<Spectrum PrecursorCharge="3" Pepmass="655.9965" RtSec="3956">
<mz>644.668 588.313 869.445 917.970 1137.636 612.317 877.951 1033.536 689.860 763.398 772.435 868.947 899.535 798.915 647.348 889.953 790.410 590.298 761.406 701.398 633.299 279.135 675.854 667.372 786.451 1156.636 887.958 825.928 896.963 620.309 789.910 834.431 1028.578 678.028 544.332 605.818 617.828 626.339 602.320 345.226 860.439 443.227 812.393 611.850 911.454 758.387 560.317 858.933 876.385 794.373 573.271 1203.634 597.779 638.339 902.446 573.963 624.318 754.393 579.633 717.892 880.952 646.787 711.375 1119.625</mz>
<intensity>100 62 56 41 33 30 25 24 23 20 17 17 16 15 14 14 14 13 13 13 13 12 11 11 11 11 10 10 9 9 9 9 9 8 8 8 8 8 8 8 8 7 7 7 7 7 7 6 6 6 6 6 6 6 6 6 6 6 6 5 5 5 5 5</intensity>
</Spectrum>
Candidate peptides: no peptide assigned
Measured neutral mass: 1964.968 Da

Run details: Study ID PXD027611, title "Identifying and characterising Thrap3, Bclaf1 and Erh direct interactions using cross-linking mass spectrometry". Sample source (organism): Mus musculus. The sample: strain: mouse embryonic stem cells; material: nuclear extract; treatment: DSSO cross-linking; extract: anti-ARID1A immunoprecipitation, high-pH reversed-phase fractionated. The proteins underwent trypsin digestion. Data were collected with CID fragmentation on Orbitrap Fusion Lumos.